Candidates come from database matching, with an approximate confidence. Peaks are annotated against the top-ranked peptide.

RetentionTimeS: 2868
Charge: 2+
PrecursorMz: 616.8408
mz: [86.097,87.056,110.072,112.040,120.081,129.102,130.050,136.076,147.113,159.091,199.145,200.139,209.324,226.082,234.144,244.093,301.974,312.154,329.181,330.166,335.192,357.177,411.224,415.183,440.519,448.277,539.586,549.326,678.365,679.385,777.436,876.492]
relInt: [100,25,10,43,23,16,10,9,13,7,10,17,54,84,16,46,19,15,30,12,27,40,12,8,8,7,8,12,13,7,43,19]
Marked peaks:
| m/z | ion |
|---|---|
| 147.113 | y(1) +K |
| 234.144 | y(2) +S |
| 335.192 | y(3) +T |
| 448.277 | y(4) +I |
| 549.326 | y(5) +T |
| 678.365 | y(6) +E |
| 777.436 | y(7) +V |
| 130.050 | b(1) +(ac)-S |
| 244.093 | b(2) +N |
| 357.177 | b(3) +L |
| 129.102 | y(1)-H2O |
| 226.082 | b(2)-H2O |
| 329.181 | a(3) |
| 199.145 | int. VV |
| 312.154 | int. VET-H2O |
| 330.166 | int. VET |
| 86.097 | imm L/I |
| 87.056 | imm N |
Ranking:
1) (ac)-SNLVVETITSK 99%
PTMs: acetylation on the N-terminus
Monoisotopic mass: 1231.6660 Da
Error: +0.9 ppm
Backbone bonds with an ion: 10 of 10
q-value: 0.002
Residues the ladder does not order: none

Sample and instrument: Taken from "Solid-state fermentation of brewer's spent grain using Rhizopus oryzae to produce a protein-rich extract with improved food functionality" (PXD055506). Species in the dataset: Hordeum vulgare and Rhizopus arrhizus. For digestion, trypsin was used. Precursors were fragmented using HCD; instrument: Q Exactive HF.